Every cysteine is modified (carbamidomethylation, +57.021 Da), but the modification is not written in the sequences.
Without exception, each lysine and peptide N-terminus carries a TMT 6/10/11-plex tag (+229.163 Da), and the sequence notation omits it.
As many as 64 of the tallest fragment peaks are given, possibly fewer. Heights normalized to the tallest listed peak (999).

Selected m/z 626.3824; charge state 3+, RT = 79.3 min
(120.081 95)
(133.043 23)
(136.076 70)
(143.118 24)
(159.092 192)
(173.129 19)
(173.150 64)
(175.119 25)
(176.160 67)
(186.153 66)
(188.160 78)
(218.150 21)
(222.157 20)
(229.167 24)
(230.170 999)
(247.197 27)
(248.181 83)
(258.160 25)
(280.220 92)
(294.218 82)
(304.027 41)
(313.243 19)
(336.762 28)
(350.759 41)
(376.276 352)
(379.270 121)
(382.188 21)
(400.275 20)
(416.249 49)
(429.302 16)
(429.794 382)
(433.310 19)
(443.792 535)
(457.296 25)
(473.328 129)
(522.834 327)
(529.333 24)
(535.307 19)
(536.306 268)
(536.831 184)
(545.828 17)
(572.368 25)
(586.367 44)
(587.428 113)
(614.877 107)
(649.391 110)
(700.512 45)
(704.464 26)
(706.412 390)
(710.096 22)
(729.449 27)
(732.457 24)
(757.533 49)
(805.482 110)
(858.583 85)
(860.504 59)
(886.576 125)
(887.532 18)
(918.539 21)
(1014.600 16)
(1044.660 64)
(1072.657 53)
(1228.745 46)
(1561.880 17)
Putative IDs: {"KLGEWVGLCK": "99%"}
Calculated monoisotopic mass: 1876.1213 Da; Precursor error: +2.2 ppm; Backbone bonds with an ion: 9 of 9; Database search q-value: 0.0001; Source protein: Small ribosomal subunit protein eS12 (Rps12, P63323); Location: 84-93; Protein's organism: Mus musculus; Order not fixed by the main ion series: none
Labelled peaks: 376.276 is y1+ | 536.306 is y2+ | 649.391 is y3+ | 706.412 is y4+ | 805.482 is y5+ | 587.428 is b1+ | 294.218 is b1++ | 700.512 is b2+ | 350.759 is b2++ | 757.533 is b3+ | 379.270 is b3++ | 886.576 is b4+ | 443.792 is b4++ | 1072.657 is b5+ | 536.831 is b5++ | 586.367 is b6++ | 1228.745 is b7+ | 614.877 is b7++ | 858.583 is a4+ | 1044.660 is a5+ | 133.043 is immonium C(cam) | 159.092 is immonium W | 230.170 is tag ion

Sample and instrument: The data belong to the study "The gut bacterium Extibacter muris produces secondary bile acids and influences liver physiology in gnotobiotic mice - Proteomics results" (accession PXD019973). Taxon: Mus musculus. The sample: material: liver. Cleaved with trypsin. The instrument used was Q Exactive HF.